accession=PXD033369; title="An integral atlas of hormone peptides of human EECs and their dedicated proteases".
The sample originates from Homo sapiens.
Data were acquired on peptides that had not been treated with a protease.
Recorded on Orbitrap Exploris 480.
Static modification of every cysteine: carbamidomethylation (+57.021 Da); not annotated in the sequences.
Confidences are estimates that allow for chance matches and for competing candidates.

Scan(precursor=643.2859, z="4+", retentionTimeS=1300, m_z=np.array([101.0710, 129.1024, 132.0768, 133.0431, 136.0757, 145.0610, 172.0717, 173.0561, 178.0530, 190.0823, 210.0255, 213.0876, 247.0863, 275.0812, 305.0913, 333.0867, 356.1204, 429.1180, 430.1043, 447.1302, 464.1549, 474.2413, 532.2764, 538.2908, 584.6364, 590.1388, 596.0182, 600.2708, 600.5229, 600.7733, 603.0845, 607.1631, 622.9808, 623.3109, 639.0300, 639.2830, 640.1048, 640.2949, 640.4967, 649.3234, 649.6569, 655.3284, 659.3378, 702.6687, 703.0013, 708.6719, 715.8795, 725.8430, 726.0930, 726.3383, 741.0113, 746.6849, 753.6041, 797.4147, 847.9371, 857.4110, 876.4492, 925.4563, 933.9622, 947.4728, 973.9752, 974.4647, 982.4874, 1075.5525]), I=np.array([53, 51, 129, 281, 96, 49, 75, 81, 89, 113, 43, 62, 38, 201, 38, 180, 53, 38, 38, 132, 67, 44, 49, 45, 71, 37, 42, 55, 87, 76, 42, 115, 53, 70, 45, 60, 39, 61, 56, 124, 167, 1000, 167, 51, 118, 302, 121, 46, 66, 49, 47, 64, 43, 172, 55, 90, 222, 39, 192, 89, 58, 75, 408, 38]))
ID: DGCNCPDGTYLNQKGECVRKAQ
Chance of being right: 0.99
Chemical formula: C102H164N34O38S3 | Error: +1.4 ppm | Share of listed intensity explained: 73% | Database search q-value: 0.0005 | Taxon: Homo sapiens | Order not shown by the fragments: D1-G2, N12-Q13, G15-Q22
Explained peaks:
m/z 655.3284: y17+++
m/z 982.4874: y17++
m/z 708.6719: y18+++
m/z 133.0431: imm C(cam)
m/z 876.4492: y15++
m/z 275.0812: int. CN
m/z 933.9622: y16++
m/z 333.0867: b3+
m/z 797.4147: y13++
m/z 659.3378: y11++
m/z 447.1302: b4+
m/z 715.8795: y12++
m/z 607.1631: b5+
m/z 136.0757: imm Y
m/z 947.4728: y8+
m/z 600.5229: y20++++ 13C
m/z 173.0561: b2+
m/z 600.7733: y20++++ 13C2
m/z 584.6364: y15+++
m/z 623.3109: y16+++ 13C
m/z 746.6849: y19+++
m/z 213.0876: int. PD
m/z 639.2830: precursor-NH3++++ 13C
m/z 973.9752: y17-NH3++
m/z 600.2708: y20++++
m/z 847.9371: y14++
m/z 101.0710: imm Q
m/z 622.9808: y16+++
m/z 145.0610: a2+
m/z 639.0300: precursor-NH3++++
m/z 538.2908: y9++
m/z 474.2413: y8++
m/z 925.4563: y16-NH3++
m/z 429.1180: b4-H2O+
m/z 430.1043: b4-NH3+
m/z 247.0863: int. CN-CO
m/z 305.0913: a3+
m/z 590.1388: b5-NH3+